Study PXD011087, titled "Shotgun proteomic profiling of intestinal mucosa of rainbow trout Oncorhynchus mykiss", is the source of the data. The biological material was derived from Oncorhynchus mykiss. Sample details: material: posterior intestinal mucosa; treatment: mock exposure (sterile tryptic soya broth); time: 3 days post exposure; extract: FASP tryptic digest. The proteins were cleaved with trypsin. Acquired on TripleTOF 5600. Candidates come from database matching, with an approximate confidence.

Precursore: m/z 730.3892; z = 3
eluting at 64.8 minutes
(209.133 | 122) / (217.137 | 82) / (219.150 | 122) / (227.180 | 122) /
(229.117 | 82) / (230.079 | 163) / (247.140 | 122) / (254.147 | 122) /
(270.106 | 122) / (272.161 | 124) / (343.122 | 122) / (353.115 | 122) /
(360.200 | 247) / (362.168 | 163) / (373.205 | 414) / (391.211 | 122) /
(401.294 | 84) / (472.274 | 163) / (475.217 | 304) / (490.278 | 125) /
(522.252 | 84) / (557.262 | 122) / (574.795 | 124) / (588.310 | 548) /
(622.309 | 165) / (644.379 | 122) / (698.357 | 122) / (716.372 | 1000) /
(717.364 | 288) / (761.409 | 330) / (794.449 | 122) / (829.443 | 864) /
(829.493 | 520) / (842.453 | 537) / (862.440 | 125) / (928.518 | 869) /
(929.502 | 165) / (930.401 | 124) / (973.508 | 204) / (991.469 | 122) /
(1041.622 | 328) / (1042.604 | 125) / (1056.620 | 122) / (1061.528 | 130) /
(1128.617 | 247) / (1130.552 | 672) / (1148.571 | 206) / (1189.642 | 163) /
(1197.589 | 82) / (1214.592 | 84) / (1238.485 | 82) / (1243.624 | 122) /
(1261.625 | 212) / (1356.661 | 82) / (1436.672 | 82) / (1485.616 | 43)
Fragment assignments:
229.12 int. ID
272.16 int. ATV
360.20 y3
362.17 int. VFD
475.22 y4
522.25 b10-H2O++
588.31 y5
622.31 b12-H2O++
698.36 y6-H2O
716.37 y6
761.41 b7
829.44 y7
928.52 y8
1041.62 y9
1061.53 b10
1128.62 y10
1130.55 b11-H2O
1148.57 b11
1243.62 b12-H2O
1261.63 b12
Assignment: KVFDATVDNASIVLQIDNAR, fairly confident, 90%
Modifications: none
Theoretical neutral mass: 2188.1488 Da
Mass error: -1.4 ppm
Bond coverage: 9 of 19
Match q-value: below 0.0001
Neutral mass: 2188.146 Da
Residues whose order the peaks leave open: K1-V7, D8-A10, N18-R20